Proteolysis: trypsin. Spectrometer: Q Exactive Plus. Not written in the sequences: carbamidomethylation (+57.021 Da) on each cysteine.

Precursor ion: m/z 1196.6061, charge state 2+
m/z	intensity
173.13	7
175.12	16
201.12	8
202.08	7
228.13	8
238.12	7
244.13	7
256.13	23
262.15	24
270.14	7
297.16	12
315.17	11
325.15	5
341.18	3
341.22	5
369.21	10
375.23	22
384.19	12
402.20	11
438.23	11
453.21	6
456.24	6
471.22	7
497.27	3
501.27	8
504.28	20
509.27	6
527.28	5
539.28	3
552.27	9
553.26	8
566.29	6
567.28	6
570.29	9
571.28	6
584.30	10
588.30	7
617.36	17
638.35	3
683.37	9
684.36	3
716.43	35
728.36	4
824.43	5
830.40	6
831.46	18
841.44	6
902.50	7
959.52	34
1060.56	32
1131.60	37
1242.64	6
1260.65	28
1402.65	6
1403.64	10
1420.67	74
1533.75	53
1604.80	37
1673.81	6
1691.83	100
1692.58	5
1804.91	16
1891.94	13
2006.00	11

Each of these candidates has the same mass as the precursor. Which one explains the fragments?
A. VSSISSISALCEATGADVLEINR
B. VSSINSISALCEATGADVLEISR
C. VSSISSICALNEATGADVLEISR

B, peptide VSSINSISALCEATGADVLEISR. Matches among the b and y ions: 2 for A, 21 for B and 13 for C.

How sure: confident, 99%
Peak identities:
y1 175.12
y2 262.15
y3 375.23
y4 504.28
y5 617.36
y6 716.43
y7 831.46
y8 902.50
y9 959.52
y10 1060.56
y11 1131.60
y12 1260.65
y13 1420.67
y14 1533.75
y15 1604.80
y16 1691.83
y17 1804.91
y18 1891.94
y19 2006.00
b5 501.27
b6 588.30
y12-H2O 1242.64
y13-H2O 1402.65
y13-NH3 1403.64
y16-H2O 1673.81
b3-H2O 256.13
b4-H2O 369.21
b6-H2O 570.29
b7-H2O 683.37
b9-H2O 841.44
internal SI-CO 173.13
internal SI 201.12
internal NS 202.08
internal IN 228.13
internal SIN-H2O 297.16
internal SIN 315.17
internal SSIN 402.20